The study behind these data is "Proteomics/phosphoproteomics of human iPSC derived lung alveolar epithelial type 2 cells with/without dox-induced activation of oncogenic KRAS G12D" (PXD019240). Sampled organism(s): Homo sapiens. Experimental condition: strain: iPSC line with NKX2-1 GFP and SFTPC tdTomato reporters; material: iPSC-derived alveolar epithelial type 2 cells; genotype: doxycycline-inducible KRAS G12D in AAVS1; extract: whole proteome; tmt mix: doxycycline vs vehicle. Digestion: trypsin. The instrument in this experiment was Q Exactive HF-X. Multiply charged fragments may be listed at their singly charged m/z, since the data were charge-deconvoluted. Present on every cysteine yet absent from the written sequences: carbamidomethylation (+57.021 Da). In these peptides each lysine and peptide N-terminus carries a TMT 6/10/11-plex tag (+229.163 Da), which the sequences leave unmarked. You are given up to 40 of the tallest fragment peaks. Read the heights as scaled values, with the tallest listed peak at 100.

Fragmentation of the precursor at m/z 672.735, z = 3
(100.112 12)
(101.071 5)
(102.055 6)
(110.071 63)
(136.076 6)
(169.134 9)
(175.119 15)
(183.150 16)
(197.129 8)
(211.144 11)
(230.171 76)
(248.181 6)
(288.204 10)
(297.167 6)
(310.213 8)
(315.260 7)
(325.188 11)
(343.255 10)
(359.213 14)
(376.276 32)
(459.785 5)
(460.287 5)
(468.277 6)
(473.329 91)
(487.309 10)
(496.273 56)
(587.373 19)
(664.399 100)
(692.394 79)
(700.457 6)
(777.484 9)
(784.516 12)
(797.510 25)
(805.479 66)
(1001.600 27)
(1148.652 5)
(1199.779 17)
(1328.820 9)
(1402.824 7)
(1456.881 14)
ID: EHPVLLTEAPLNPK
Est. probability: 0.99
Elemental formula: C87[13C]8H156N20[15N]2O25; Theoretical neutral mass: 2015.1821 Da; Share of listed intensity explained: 84%; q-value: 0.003; Observed mass: 2015.183 Da; Peptide ends: one end was not made by the enzyme
Peak annotations: imm. E 102.055; imm. H 110.071; int. PV-CO 169.134; int. PL-CO 183.150; int. PV 197.129; int. PL 211.144; whole tag 230.171; b3 2+ 297.167; int. PVL 310.213; int. PLN 325.188; b1 359.213; y1 376.276; b6 2+ 459.785; b6 2+ M+1 460.287; a2 468.277; y2 473.329; b2 496.273; y3 587.373; a4 664.399; b4 692.394; y4 700.457; a5 777.484; y5 797.510; b5 805.479; b7-H2O 1001.600; b8 1148.652